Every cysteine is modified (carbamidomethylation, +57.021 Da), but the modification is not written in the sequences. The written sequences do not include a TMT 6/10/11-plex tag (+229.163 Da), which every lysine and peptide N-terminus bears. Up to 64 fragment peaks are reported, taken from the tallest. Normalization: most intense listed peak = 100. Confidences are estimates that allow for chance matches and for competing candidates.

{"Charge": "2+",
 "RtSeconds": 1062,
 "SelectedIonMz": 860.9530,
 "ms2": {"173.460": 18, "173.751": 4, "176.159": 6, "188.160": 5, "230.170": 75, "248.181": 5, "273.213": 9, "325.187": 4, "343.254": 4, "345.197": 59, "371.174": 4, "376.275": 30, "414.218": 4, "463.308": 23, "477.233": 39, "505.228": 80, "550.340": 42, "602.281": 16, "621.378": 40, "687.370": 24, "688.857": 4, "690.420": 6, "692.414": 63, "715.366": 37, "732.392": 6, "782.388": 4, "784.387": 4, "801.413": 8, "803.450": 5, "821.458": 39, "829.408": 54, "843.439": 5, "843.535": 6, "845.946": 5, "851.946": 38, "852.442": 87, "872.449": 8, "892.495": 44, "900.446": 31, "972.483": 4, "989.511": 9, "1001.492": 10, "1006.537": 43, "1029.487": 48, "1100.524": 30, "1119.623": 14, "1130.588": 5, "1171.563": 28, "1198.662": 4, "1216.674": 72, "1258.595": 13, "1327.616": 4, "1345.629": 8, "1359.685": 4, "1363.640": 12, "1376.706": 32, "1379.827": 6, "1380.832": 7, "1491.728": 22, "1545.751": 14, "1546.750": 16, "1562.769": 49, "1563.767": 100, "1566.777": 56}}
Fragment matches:
852.442 → precursor-NH3++
505.228 → b2
230.170 → whole tag
1216.674 → y10
692.414 → y5
345.197 → b1
829.408 → b5
1029.487 → b7
892.495 → y7
1006.537 → y8
550.340 → y3
621.378 → y4
821.458 → y6
477.233 → a2
851.946 → precursor-H2O++
715.366 → b4
1376.706 → y11
900.446 → b6
1100.524 → b8
376.275 → y1
1171.563 → b9
687.370 → a4
463.308 → y2
602.281 → b3
1119.623 → y9
1258.595 → b10
1001.492 → a7
989.511 → y8-NH3
801.413 → a5
872.449 → a6
1345.629 → b11
803.450 → y6-H2O
688.857 → y11++
1327.616 → b11-H2O
325.187 → internal PLN
371.174 → internal CPL
1359.685 → y11-NH3
1198.662 → y10-H2O
Possible sequences:
- DCPLNAEAASSK (99%)
Mods: only the fixed ones
Chemical formula: C66[13C]8H123N17[15N]2O25S
Share of listed intensity explained: 76%
Bonds covered: 11 of 11
Measured neutral mass: 1719.891 Da

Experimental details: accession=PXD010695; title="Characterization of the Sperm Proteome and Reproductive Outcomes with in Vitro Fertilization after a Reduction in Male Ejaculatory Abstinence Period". The sample derives from Homo sapiens. Sample conditions: material: sperm from semen; clinical group: normal. The proteins had been digested by trypsin. Instrument: Orbitrap Fusion (fragmentation by HCD).